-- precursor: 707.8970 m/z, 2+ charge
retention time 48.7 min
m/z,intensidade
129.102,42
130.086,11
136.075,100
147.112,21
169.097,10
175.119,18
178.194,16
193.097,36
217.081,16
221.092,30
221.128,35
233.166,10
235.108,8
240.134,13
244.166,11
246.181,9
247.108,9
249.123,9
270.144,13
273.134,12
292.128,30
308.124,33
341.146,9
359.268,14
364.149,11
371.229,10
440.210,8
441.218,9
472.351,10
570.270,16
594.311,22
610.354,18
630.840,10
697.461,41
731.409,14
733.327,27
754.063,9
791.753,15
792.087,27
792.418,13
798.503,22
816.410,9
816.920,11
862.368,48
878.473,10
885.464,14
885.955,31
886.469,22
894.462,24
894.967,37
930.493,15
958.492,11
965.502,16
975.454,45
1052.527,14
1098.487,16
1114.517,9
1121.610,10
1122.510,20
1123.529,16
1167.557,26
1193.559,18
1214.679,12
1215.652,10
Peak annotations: y1 +K 147.112, y2 +V 246.181, y3 +L 359.268, y4 +I 472.351, y6 +PQ 697.461, y7 +T 798.503, y11 1214.679, y1-H2O 129.102, y1-NH3 130.086, b3-H2O 270.144
Proposed peptides:
* ISSSNQTPQILVK [0.90]
Modifications: none
Elemental formula: C61H107N17O21
Theoretical neutral mass: 1413.7827 Da
Mass error: -2.3 ppm
Matched intensity: 16%
Bond coverage: 7 of 12
Protein: A-kinase anchor protein 9 (AKAP9, Q99996)
Taxon: Homo sapiens
Neutral mass: 1413.779 Da

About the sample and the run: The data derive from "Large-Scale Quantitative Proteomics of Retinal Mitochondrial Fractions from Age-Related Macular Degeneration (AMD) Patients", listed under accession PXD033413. Source species: Homo sapiens. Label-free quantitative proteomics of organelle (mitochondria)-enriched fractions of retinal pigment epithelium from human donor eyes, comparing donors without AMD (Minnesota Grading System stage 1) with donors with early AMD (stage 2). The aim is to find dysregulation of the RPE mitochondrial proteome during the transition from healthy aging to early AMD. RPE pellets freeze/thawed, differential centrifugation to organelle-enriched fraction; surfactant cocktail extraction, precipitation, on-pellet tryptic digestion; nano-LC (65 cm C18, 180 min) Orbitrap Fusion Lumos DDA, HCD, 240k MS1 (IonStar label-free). Sample details: material: retinal pigment epithelium, organelle-enriched fraction; clinical group: early AMD (Minnesota Grading System stage 2). The proteins had been digested by trypsin. Spectra were acquired on Orbitrap Fusion Lumos.